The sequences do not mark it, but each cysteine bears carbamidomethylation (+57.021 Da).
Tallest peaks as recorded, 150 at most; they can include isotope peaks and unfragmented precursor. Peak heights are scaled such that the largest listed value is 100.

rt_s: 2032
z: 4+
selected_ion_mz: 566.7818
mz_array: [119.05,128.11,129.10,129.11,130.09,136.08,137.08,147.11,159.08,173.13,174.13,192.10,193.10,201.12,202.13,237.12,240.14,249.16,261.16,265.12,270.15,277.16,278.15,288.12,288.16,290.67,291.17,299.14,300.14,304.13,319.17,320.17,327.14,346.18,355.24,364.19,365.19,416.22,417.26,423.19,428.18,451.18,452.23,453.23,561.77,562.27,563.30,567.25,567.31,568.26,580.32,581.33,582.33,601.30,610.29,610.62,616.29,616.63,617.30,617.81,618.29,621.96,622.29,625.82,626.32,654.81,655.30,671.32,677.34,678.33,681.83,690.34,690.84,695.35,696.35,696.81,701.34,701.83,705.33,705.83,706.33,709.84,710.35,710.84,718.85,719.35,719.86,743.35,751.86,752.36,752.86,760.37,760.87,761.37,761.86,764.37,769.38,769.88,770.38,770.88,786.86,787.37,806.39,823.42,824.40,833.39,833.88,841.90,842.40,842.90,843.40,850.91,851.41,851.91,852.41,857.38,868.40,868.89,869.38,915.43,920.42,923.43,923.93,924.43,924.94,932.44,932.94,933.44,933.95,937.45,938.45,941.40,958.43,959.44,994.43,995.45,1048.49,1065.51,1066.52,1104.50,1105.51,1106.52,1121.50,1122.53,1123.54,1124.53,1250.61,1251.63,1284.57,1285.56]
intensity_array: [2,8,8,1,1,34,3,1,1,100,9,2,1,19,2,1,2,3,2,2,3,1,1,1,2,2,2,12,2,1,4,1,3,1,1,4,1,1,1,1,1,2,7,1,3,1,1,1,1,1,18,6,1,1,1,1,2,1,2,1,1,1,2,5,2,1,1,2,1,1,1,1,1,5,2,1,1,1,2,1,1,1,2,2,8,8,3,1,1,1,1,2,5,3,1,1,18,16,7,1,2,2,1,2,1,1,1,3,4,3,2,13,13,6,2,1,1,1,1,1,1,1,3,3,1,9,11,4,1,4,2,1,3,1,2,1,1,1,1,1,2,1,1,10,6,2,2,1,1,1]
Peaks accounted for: 147.11 y1 +K, 261.16 y3 +GG, 417.26 y4 +R, 580.32 y5 +Y, 290.67 y5^2, 695.35 y6 +D, 823.42 y7 +Q, 937.45 y8 +N, 1065.51 y9 +Q, 1122.53 y10 +G, 561.77 y10^2, 625.82 y11^2 +K, 690.34 y12^2 +E, 718.85 y13^2 +G, 769.38 y14^2 +T, 850.91 y15^2 +Y, 932.44 y16^2 +Y, 621.96 y16^3, 201.12 b2 +SI, 288.16 b3 +S, 129.10 y1-18, 130.09 y1-17, 563.30 y5-17, 677.34 y6-18, 806.39 y7-17, 920.42 y8-17, 1048.49 y9-17, 1105.51 y10-17, 681.83 y12-17^2, 709.84 y13-18^2, 760.37 y14-18^2, 760.87 y14-17^2, 841.90 y15-18^2, 842.40 y15-17^2, 923.43 y16-18^2, 923.93 y16-17^2, 270.15 b3-18, 915.43 b16-18^2, 173.13 a2, 159.08 internal-TG, 237.12 internal-YT-28, 249.16 internal-LY-28, 265.12 internal-YT, 277.16 internal-LY, 288.12 internal-TGE, 299.14 internal-YY-28, 320.17 internal-YR, 327.14 internal-YY, 346.18 internal-SLY-18, 364.19 internal-SLY, 416.22 internal-TGEK, 428.18 internal-YYT, 451.18 internal-YTGE, 136.08 Imm-Y, 137.08 Imm-Y+i, 174.13 a2+i, 202.13 b2+i, 300.14 internal-YY-28+i, 365.19 internal-SLY+i, 562.27 y10^2+i, 581.33 y5+i, 582.33 y5+2i, 622.29 y16^3+i, 626.32 y11^2+i, 690.84 y12^2+i, 696.35 y6+i, 719.35 y13^2+i, 719.86 y13^2+2i, 761.37 y14-17^2+i, 761.86 y14-17^2+2i, 769.88 y14^2+i, 770.38 y14^2+2i, 770.88 y14^2+3i, 842.90 y15-17^2+i, 843.40 y15-17^2+2i, 851.41 y15^2+i, 851.91 y15^2+2i, 852.41 y15^2+3i, 924.43 y16-17^2+i, 932.94 y16^2+i, 933.44 y16^2+2i, 933.95 y16^2+3i, 938.45 y8+i, 1066.52 y9+i, 1123.54 y10+i
Best candidate: SISLYYTGEKGQNQDYRGGK
Probability: 99%
Chemical formula: C98H150N28O34
Theoretical neutral mass: 2263.0869 Da
Precursor mass error: +4.9 ppm
Bond coverage: 17 of 19
From protein: Nucleolin (NCL, P19338)
Precursor neutral mass: 2263.098 Da

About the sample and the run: Organism(s): Homo sapiens. Protease used: trypsin. Fragmentation type: HCD.